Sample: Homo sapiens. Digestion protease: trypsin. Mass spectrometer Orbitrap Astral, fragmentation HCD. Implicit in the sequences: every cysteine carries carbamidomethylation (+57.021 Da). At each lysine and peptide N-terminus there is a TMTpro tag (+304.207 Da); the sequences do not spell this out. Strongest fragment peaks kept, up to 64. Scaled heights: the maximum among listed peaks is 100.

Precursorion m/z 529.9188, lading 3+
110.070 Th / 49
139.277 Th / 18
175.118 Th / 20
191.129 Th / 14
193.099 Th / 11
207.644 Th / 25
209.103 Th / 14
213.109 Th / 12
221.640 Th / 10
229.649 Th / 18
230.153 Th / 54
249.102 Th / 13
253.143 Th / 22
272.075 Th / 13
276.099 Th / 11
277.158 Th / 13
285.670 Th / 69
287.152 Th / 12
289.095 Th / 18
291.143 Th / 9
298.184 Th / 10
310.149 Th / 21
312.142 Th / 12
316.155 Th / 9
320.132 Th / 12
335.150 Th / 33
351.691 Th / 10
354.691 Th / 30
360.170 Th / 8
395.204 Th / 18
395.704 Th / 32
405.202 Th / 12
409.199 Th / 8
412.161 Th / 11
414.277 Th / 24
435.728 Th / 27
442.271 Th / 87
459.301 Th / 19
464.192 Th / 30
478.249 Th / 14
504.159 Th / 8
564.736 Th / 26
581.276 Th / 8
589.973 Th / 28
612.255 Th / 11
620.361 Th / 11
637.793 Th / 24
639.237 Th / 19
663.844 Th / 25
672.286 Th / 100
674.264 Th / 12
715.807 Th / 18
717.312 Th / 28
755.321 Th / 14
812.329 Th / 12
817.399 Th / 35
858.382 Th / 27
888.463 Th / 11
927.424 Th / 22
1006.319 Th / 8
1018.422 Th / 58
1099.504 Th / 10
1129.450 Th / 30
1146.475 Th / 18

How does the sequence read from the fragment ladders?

At charge 3+, a precursor m/z of 529.9188 gives a neutral mass of 1586.735 Da.

y ions, from the C-terminus, starting at water plus a proton (19.018):
y1 175.118: +156.100 = R
y2 335.150: +160.032 = C(+57.02)
y3 464.192: +129.042 = E
y5 672.286: +208.094 = a gap that may be A + H (this step gives no order)
y? 858.382: +186.096 = a gap that may be W, or S + V (this step gives no order)
y? 1018.422: +160.040 = C(+57.02)
y? 1146.475: +128.053 = Q
From the last y ion to the intact peptide (MH+): 441.27 = H with the terminal +304.21

b fragments, read from the N-terminus, starting with one proton (1.007):
b1 442.271: +441.264 = H with the terminal +304.21
b? 817.399: +375.128 = a stretch that the mass alone does not identify

Across the two ladders, b 817.399 to the complement of y 858.382: 87.03 = S
Across the two ladders, b 817.399 to the complement of y 672.286: 99.06 = V

Together the steps give HQCSV[208.094]ECR, with each open stretch written as its mass.

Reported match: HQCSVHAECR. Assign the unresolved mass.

HA weighs 208.096, for the gap of 208.094.
Its calculated mass is 1586.737 Da, and the precursor gives 1586.735.

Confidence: 0.99
Peak identities:
175.12 → y1
335.15 → y2
464.19 → y3
672.29 → y5
858.38 → y7
1018.42 → y8
1146.48 → y9
442.27 → b1
221.64 → b1++
285.67 → b2++
817.40 → b4
409.20 → b4++
1129.45 → y9-NH3
564.74 → y9-H2O++
277.16 → b2-NH3++
414.28 → a1
209.10 → internal-HA
289.10 → internal-QC
395.20 → internal-SVHA
110.07 → imm(H)